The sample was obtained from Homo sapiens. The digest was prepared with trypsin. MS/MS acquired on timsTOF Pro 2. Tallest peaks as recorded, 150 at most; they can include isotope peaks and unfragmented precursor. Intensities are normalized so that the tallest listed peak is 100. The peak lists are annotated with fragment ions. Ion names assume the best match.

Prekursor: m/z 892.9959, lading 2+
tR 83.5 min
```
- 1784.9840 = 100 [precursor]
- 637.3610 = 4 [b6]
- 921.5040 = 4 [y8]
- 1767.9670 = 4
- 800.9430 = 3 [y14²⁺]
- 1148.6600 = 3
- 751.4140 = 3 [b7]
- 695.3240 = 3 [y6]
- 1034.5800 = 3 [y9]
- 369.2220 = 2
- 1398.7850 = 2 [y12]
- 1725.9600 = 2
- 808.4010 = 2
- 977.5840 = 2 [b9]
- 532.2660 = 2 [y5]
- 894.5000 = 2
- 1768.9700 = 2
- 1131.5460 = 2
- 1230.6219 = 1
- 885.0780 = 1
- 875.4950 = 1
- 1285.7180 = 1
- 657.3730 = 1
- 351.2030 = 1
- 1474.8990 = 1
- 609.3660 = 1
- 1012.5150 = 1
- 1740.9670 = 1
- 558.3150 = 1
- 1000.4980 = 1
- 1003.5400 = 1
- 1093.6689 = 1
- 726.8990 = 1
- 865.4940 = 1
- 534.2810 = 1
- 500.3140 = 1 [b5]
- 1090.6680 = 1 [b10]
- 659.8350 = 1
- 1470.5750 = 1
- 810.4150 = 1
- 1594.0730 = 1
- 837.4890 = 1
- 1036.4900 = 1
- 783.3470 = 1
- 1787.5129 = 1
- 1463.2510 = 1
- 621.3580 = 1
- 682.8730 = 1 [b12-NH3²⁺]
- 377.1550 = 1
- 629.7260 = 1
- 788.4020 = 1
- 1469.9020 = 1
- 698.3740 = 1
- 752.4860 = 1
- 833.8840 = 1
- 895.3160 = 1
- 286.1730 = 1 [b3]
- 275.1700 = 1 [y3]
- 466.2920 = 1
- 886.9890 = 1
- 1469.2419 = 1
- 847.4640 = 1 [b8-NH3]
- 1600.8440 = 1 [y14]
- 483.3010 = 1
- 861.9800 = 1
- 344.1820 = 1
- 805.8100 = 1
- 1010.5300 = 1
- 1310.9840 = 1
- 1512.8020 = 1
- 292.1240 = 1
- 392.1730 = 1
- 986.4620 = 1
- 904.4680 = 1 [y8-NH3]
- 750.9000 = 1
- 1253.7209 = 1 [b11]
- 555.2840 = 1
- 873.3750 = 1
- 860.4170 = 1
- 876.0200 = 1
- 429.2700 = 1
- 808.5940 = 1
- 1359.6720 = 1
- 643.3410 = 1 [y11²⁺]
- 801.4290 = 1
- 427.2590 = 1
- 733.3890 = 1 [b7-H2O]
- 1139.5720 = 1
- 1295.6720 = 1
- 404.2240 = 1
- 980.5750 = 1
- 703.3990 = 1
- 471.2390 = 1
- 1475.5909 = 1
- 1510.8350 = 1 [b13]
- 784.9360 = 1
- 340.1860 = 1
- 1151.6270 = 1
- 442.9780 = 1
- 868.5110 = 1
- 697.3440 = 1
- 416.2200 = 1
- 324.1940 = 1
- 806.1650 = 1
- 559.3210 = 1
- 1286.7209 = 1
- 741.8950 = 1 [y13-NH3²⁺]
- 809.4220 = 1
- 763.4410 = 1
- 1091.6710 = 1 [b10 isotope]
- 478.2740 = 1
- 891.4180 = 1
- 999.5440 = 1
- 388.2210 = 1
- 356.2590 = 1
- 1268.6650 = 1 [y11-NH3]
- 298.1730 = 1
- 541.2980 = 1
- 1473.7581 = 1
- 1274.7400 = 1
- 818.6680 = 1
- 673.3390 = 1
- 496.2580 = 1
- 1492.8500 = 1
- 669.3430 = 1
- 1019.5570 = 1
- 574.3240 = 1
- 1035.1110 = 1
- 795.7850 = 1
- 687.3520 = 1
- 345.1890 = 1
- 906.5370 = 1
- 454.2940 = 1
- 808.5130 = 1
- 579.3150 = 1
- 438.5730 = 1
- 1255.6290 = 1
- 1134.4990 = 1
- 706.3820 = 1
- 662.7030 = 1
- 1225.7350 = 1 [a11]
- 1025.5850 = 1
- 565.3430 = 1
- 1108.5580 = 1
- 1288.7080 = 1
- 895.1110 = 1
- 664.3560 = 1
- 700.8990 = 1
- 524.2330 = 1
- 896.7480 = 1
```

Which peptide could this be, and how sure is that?
AITTLHNLLLYQEGAK (0.99)

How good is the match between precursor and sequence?
The calculated m/z equals 892.9989; accordingly, the error equals -3.4 ppm.

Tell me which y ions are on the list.
y3, y5, y6, y8, y9, y11, y12 and y14.

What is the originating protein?
Junction plakoglobin (JUP, P14923), residues 246 to 261.